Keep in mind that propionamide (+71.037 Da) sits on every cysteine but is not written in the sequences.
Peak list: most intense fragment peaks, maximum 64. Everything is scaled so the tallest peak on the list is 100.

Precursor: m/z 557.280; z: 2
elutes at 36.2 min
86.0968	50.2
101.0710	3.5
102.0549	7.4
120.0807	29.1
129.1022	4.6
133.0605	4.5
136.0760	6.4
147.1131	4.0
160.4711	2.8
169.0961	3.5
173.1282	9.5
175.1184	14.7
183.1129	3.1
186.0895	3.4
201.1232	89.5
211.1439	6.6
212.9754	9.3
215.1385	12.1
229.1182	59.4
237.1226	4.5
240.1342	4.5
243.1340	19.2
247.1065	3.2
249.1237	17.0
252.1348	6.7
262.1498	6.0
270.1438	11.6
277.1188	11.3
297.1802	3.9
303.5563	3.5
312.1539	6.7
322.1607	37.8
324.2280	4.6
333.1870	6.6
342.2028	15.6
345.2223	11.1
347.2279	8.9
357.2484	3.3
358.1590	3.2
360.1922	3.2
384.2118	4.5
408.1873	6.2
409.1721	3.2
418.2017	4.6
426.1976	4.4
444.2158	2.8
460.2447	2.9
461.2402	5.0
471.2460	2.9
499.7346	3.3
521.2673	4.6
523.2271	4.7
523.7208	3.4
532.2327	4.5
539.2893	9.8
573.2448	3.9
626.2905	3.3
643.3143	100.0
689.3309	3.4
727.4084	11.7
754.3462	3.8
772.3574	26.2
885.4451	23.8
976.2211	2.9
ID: DILEPQNER [0.99]
Modifications: none | Matched intensity: 62% | Bond coverage: 5 of 8 | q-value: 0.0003 | From protein: Lipopolysaccharide-responsive and beige-like anchor protein (LRBA, A0A3Q1MGD3) | Location: 1550-1558 | Species: Bos taurus | Measured neutral mass: 1112.545 Da
Annotated peaks: 86.10 (L/I immonium) | 101.07 (Q immonium) | 102.05 (E immonium) | 175.12 (y1) | 201.12 (a2) | 215.14 (internal LE-28) | 229.12 (b2) | 243.13 (internal LE) | 322.16 (y5^2+) | 342.20 (b3) | 418.20 (y3) | 471.25 (b4) | 626.29 (y5-17) | 643.31 (y5) | 754.35 (y6-18) | 772.36 (y6) | 885.45 (y7)

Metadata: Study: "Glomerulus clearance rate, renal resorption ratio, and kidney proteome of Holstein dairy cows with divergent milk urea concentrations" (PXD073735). Organism of origin: Bos taurus. Sample conditions: strain: German Holstein; material: kidney cortex and medulla; medium: total mixed ration, 15% crude protein. Peptides were generated by digestion with trypsin. The instrument was Q Exactive HF.